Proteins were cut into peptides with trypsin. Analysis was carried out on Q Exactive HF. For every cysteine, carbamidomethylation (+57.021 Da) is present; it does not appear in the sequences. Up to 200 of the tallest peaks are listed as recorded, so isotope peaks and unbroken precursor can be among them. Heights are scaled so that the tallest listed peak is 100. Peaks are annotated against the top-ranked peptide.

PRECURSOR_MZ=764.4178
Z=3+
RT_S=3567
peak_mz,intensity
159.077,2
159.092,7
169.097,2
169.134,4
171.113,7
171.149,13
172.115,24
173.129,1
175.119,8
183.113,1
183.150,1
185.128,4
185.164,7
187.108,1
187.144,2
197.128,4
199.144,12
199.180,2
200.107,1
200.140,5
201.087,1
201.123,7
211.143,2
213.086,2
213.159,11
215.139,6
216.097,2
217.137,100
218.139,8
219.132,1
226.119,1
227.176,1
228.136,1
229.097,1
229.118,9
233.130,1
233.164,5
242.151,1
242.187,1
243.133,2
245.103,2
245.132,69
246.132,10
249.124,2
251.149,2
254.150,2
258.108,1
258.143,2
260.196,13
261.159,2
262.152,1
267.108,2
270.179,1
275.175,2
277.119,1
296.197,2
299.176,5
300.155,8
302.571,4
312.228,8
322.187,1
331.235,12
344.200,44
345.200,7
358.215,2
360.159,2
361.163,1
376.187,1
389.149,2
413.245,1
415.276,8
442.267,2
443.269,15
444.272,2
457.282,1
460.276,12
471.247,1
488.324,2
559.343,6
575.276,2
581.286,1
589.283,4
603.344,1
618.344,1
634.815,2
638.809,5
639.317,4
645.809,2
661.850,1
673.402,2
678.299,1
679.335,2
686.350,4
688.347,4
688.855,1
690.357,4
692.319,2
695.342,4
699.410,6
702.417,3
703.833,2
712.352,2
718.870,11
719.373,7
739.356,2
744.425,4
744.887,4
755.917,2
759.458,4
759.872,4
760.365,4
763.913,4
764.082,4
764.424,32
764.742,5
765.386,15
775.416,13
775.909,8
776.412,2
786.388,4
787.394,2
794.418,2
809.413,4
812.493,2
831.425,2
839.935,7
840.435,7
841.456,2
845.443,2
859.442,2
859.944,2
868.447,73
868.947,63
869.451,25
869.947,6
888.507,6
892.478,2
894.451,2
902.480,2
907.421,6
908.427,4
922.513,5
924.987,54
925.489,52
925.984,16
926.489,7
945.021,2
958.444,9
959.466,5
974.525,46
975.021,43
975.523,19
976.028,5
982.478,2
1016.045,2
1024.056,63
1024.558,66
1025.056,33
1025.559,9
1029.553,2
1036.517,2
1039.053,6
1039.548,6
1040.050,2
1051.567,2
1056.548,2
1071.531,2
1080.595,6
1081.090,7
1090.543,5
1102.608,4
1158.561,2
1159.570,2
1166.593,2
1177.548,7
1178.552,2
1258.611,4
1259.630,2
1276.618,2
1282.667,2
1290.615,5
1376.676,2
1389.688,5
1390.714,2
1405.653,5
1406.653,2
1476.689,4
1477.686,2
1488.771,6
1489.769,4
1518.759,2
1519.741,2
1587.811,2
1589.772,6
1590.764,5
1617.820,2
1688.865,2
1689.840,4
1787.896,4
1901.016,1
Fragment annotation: 260.196 [y2] | 331.235 [y3] | 460.276 [y4] | 559.343 [y5] | 759.458 [y7] | 1051.567 [y9] | 1166.593 [y10] | 661.850 [y11 2+] | 690.357 [y12 2+] | 718.870 [y13 2+] | 775.416 [y14 2+] | 839.935 [y15 2+] | 868.447 [y16 2+] | 924.987 [y17 2+] | 974.525 [y18 2+] | 1024.056 [y19 2+] | 1080.595 [y20 2+] | 245.132 [b2] | 344.200 [b3] | 443.269 [b4] | 242.187 [y2-H2O] | 442.267 [y4-H2O] | 831.425 [y15-NH3 2+] | 859.442 [y16-H2O 2+] | 217.137 [a2] | 415.276 [a4] | 171.113 [LG internal] | 171.149 [VV-CO internal] | 173.129 [SL-CO internal] | 183.113 [SL-H2O internal] | 185.128 [AL internal] | 185.164 [IV-CO internal] | 199.144 [VV internal] | 201.087 [EA internal] | 201.123 [SL internal] | 213.159 [IV internal] | 215.139 [EL-CO internal] | 228.136 [LGG internal] | 229.118 [VE internal] | 243.133 [EL internal] | 270.179 [VLG internal] | 300.155 [LGE internal] | 312.228 [IVV internal] | 218.139 [a2 13C] | 246.132 [b2 13C] | 345.200 [b3 13C] | 444.272 [b4 13C] | 719.373 [y13 2+ 13C] | 840.435 [y15 2+ 13C] | 859.944 [y16-H2O 2+ 13C] | 868.947 [y16 2+ 13C] | 869.451 [y16 2+ 13C2] | 869.947 [y16 2+ 13C3] | 925.489 [y17 2+ 13C] | 925.984 [y17 2+ 13C2] | 926.489 [y17 2+ 13C3] | 975.021 [y18 2+ 13C] | 975.523 [y18 2+ 13C2] | 976.028 [y18 2+ 13C3] | 1024.558 [y19 2+ 13C] | 1025.056 [y19 2+ 13C2] | 1025.559 [y19 2+ 13C3] | 1081.090 [y20 2+ 13C]
Possible peptides:
- MIVVLGELGGRDEYSLVEALK (confidence 99%)
Modifications: none
Precursor error: +3.2 ppm
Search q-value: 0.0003
Precursor neutral mass: 2290.232 Da
Order taken from the database: E13-Y14, S15-L16, L20-K21